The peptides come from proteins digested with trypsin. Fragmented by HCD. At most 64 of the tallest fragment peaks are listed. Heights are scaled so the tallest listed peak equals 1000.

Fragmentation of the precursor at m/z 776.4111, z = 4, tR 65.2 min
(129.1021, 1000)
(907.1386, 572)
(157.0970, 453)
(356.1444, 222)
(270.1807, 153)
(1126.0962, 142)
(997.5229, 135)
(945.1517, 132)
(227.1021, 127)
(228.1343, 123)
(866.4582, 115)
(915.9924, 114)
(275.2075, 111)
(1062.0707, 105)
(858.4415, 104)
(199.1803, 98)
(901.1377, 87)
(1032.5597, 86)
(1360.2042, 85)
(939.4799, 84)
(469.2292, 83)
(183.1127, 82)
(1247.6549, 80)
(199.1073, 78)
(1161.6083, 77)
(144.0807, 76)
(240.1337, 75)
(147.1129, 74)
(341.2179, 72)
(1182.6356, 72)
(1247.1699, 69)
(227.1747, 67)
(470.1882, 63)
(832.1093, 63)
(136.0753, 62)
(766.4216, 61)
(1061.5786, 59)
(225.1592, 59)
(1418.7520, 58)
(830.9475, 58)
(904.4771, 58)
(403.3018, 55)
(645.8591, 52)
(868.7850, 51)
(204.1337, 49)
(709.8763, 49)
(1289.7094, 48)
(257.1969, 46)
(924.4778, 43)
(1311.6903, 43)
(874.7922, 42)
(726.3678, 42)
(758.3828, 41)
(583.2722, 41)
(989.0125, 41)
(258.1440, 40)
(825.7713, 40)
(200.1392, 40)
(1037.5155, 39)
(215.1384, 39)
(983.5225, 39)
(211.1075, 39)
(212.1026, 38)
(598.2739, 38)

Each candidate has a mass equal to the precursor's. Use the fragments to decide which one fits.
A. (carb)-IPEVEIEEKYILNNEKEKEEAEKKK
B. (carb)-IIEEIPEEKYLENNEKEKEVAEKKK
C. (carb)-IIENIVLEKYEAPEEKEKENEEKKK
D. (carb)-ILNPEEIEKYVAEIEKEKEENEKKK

The answer is D. Per candidate, the matched b and y ions number 4 for A, 6 for B, 13 for C and 25 for D.

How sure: almost certain
Peak labels: y1 +K (147.1129), y2 +K (275.2075), y3 +K (403.3018), y7 (904.4771), y8 +K (1032.5597), y9 +E (1161.6083), y10 +K (1289.7094), y11 +E (1418.7520), y11++ (709.8763), y12++ +I (766.4216), y13++ +E (830.9475), y14++ +A (866.4582), y15++ +V (915.9924), y16++ +Y (997.5229), y17++ +K (1061.5786), y18++ +E (1126.0962), y19++ +I (1182.6356), y20++ +E (1247.1699), y21++ +E (1311.6903), y21+++ (874.7922), y22++ +P (1360.2042), y22+++ (907.1386), y23+++ +N (945.1517), b1 +(carb)-I (157.0970), b2 +L (270.1807), y2-H2O (257.1969), y16-NH3++ (989.0125), a1 (129.1021), int(PE-CO) (199.1073), int(LN-CO) (200.1392), int(NP) (212.1026), int(PE) (227.1021), int(LN) (228.1343), int(EK-H2O) (240.1337), int(EK) (258.1440), int(PEE) (356.1444), int(PEEI) (469.2292), int(NPEE) (470.1882), int(PEEIE) (598.2739), int(PEEIEK) (726.3678), Y immonium (136.0753)